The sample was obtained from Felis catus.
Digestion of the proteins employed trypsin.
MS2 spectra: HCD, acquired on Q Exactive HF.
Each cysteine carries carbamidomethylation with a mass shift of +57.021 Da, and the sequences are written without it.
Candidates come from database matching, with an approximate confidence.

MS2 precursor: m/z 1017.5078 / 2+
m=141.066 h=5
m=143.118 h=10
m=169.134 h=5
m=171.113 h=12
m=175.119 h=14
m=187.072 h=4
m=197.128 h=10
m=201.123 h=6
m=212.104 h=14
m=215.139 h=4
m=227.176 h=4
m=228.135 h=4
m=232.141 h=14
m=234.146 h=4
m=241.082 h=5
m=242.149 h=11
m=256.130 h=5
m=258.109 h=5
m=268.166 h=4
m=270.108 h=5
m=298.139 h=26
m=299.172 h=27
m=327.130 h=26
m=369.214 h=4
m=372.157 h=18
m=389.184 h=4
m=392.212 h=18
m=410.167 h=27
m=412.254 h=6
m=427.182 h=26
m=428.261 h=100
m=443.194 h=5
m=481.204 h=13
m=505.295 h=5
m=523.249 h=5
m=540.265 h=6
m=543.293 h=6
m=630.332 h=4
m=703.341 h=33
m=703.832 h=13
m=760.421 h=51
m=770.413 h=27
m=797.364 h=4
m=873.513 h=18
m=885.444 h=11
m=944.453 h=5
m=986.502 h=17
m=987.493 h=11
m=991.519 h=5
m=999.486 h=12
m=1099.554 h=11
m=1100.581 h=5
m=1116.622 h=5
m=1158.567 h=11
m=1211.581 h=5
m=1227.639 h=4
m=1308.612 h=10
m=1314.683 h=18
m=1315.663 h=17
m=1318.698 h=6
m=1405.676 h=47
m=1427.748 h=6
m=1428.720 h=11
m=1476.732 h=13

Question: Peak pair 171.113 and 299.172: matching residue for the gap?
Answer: Spacing 128.059 -> glutamine (Q), residue mass 128.059.

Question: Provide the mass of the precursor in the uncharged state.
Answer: The neutral mass is 2033.001 Da, from (m/z − 1.00728) × 2.

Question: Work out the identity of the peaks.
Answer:
a2: 143.118
b2: 171.113
y2: 234.146
b3: 299.172
y4: 392.212
b4: 412.254
y5: 505.295
b6: 630.332
y8: 760.421
y9: 873.513
y12: 1116.622

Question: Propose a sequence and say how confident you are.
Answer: AVQLM(+15.99)ASSNGSVLPSALSASK (strong, 90%)

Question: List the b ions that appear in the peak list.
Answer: b2, b3, b4 and b6.

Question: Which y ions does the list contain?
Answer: y2, y4, y5, y8, y9 and y12.